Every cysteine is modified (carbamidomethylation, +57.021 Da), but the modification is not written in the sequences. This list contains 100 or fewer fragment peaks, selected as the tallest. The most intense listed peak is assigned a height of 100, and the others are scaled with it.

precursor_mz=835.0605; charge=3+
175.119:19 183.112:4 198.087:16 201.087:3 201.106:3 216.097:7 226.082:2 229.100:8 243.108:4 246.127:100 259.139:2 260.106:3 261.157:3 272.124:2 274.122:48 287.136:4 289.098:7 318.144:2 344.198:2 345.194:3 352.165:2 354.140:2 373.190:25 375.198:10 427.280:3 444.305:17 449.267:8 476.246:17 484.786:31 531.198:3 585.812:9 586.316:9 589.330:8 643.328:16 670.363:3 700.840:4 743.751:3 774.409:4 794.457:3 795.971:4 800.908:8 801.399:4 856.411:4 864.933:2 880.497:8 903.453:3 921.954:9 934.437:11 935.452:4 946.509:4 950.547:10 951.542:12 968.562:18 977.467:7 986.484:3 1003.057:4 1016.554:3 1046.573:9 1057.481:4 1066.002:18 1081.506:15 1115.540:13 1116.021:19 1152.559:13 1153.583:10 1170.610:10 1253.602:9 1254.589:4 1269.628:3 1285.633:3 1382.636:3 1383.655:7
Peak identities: a2 (246.127); b2 (274.122); y9(2+) (484.786); b3 (373.190); y1 (175.119); y19(2+) (1066.002); y9 (968.562); y3 (444.305); y12(2+) (643.328); y20(2+) (1115.540); y9-NH3 (951.542); y11-NH3 (1153.583); y9-H2O (950.547); y11 (1170.610); y11(2+)+i (586.316); y17(2+) (921.954); y11(2+) (585.812); y8-NH3 (880.497); y8(2+) (449.267); y15(2+) (800.908); y13-NH3 (1383.655); y18-NH3(2+) (977.467); int CQ (289.098); y19-NH3(2+) (1057.481); y13(2+) (700.840); int QN (243.108); y16-NH3(2+) (856.411); int CQNQ (531.198); a3 (345.194); y12 (1285.633); y6-NH3 (670.363); int VC (260.106); y3-NH3 (427.280); y16(2+) (864.933); y6(2+) (344.198)
Likeliest peptide: CLVCQNQSIDDSDAPLAGDLRR - near certain, 99%
Elemental formula: C100H167N33O38S2; Calculated mass: 2502.1591 Da; Matched intensity: 68%; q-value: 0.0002
Apparently also in the isolation window: GSAAETAFCNALTNNK, 2+, precursor 834.89. Ions: b3 (216.097); y2 (261.157); b4 (287.136); y3 (375.198); y4 (476.246); y5 (589.330); y7 (774.409); y8 (934.437); y9 (1081.506); y11 (1253.602); y12 (1382.636)

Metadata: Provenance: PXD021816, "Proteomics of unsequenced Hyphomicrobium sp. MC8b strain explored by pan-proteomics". The sample derives from Hyphomicrobium sp. MC8b. Recorded for this sample: strain: MC8b; material: cells; medium: mineral minimal medium; time: exponential phase; genome: PRJEB40967. The peptides come from proteins digested with trypsin. Which instrument? Q Exactive HF.